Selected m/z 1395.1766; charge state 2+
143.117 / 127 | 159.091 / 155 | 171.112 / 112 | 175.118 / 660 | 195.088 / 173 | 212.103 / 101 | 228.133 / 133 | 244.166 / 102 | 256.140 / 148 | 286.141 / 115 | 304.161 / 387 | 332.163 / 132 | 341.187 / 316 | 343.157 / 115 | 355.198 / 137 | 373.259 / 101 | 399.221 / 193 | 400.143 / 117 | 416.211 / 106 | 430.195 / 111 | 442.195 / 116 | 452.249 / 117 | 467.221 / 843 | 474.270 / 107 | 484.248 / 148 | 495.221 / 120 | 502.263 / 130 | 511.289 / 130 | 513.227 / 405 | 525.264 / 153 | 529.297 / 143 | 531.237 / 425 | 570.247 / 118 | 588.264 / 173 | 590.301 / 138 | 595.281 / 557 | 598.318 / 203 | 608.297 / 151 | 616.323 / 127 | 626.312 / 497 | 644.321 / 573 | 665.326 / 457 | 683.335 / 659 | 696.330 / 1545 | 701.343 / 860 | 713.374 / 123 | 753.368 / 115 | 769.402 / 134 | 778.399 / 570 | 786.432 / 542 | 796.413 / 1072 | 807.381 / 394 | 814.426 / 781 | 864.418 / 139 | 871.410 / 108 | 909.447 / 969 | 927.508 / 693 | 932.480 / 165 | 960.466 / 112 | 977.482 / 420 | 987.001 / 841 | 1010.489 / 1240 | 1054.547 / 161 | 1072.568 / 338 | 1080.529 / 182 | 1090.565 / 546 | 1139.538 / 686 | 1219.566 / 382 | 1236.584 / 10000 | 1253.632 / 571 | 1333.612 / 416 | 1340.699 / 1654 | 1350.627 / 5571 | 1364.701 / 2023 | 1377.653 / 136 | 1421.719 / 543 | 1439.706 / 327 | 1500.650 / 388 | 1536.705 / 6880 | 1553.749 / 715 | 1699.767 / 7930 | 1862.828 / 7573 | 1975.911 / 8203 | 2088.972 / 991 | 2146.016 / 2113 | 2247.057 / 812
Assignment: GLIDGSTGILYYWNPETNVTQYER (99%)
Mods: none
Monoisotopic mass: 2788.3344 Da
Mass error: +1.5 ppm
Share of listed intensity explained: 85%
Stretches of unproven order: G1-L2, I3-D4, G5-S6, N18-V19
Fragment annotation: 175.118 y1, 304.161 y2, 467.221 y3, 595.281 y4, 696.330 y5, 909.447 y7, 1010.489 y8, 1139.538 y9, 1236.584 y10, 1350.627 y11, 1536.705 y12, 1699.767 y13, 1862.828 y14, 1975.911 y15, 2088.972 y16, 2146.016 y17, 2247.057 y18, 171.112 b2, 399.221 b4, 644.321 b7, 701.343 b8, 814.426 b9, 927.508 b10, 1090.565 b11, 1253.632 b12, 1439.706 b13, 1553.749 b14, 1219.566 y10-NH3, 1333.612 y11-NH3, 525.264 b6-H2O, 626.312 b7-H2O, 683.335 b8-H2O, 796.413 b9-H2O, 1072.568 b11-H2O, 1421.719 b13-H2O, 143.117 a2, 616.323 a7, 786.432 a9, 212.103 int NP, 286.141 int IDG, 416.211 int TNVT, 442.195 int NPET, 159.091 immonium W

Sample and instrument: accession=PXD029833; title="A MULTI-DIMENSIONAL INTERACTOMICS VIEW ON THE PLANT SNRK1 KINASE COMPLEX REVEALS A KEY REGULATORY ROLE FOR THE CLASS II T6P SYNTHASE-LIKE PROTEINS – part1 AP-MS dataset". Sample organism: Arabidopsis thaliana. GSrhino tag affinity purification on IgG magnetic beads from total protein extracts (some with DSP cross-linking or digitonin, or TAP), on-bead or in-solution Trypsin/Lys-C digestion, label-free LC-MS/MS on LTQ Orbitrap Velos or Q Exactive. The sample was digested using trypsin.